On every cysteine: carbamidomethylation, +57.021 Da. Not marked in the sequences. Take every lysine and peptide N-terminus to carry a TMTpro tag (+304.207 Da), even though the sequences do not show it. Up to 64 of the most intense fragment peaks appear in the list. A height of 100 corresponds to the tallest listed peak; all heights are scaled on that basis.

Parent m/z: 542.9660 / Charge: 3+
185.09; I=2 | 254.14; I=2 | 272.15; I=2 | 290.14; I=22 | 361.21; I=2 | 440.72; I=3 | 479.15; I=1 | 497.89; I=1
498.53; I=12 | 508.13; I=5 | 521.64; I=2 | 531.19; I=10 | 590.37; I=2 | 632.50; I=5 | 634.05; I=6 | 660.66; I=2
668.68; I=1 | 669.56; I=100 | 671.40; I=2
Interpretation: EEKPSSAPSS [90%]
PTMs: only the fixed ones; Formula: C57[13C]14H117N13[15N]4O25; Calculated monoisotopic mass: 1625.8758 Da; Mass error: +0.3 ppm; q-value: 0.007; From protein: Alpha-crystallin A chain (Cryaa, P24622); Residues: 187-196; Species: Mus musculus
Annotated peaks: {"290.14": "y3", "632.50": "y7", "498.53": "b3^2+", "634.05": "b6^2+", "669.56": "b7^2+", "272.15": "y3-H2O"}

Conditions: The sample was prepared from Mus musculus. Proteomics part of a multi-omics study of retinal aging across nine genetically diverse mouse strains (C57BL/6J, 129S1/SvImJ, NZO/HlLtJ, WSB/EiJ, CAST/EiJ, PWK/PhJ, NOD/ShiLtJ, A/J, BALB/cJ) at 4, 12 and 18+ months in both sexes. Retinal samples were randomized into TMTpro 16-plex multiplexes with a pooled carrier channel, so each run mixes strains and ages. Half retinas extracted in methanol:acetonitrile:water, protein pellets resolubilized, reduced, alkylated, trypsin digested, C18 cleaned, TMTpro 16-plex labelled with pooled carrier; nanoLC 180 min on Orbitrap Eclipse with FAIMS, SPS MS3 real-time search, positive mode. Conditions of this sample: material: retina; mixed conditions: nine mouse strains at 4, 12 and 18 months, both sexes, plus pooled carrier channel. Digested with trypsin. These are CID spectra acquired on Orbitrap Eclipse. Low-resolution MS/MS; allow 0.5 m/z on fragment masses.